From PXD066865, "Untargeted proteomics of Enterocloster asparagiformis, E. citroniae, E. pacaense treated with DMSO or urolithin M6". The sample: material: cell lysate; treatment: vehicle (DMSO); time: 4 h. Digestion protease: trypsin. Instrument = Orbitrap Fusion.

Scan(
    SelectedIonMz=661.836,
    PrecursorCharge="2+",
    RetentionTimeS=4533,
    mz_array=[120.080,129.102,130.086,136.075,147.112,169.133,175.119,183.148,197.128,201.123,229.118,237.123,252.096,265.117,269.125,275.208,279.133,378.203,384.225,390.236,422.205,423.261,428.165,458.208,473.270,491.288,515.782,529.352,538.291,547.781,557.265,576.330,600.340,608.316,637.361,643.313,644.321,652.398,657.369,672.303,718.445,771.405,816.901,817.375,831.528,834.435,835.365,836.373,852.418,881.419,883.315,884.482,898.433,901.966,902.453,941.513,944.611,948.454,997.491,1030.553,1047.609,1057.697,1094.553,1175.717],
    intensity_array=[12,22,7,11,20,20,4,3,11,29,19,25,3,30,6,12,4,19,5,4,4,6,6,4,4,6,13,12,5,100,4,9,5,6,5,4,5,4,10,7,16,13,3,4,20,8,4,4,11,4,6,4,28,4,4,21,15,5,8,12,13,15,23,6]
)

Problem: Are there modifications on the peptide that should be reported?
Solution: Yes, list oxidation on M6.

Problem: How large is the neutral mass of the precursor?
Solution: The expression (m/z − 1.00728) × 2 evaluates to 1321.657 Da.

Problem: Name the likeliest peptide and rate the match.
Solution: {"VEPVNM[Oxidation]VDYIK": "firm"}

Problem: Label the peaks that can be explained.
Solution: 129.102 y1-H2O | 130.086 y1-NH3 | 136.075 imm. Y | 147.112 y1 | 201.123 a2 | 229.118 b2 | 423.261 y3 | 458.208 int(PVNM[Oxidation]) | 515.782 y9-CH4SO^2+ | 538.291 y4 | 547.781 y9^2+ | 637.361 y5 | 672.303 int(PVNM[Oxidation]VD) | 834.435 y7-CH4SO | 881.419 y7-NH3 | 898.433 y7 | 997.491 y8 | 1030.553 y9-CH4SO | 1094.553 y9
Likely co-fragmented peptide: TYLLLSLKDKK (2+, m/z 661.41): 265.117 b2 | 275.208 y2 | 378.203 b3 | 390.236 y3 | 491.288 b4 | 718.445 y6 | 831.528 y7 | 944.611 y8 | 1047.609 b9 | 1057.697 y9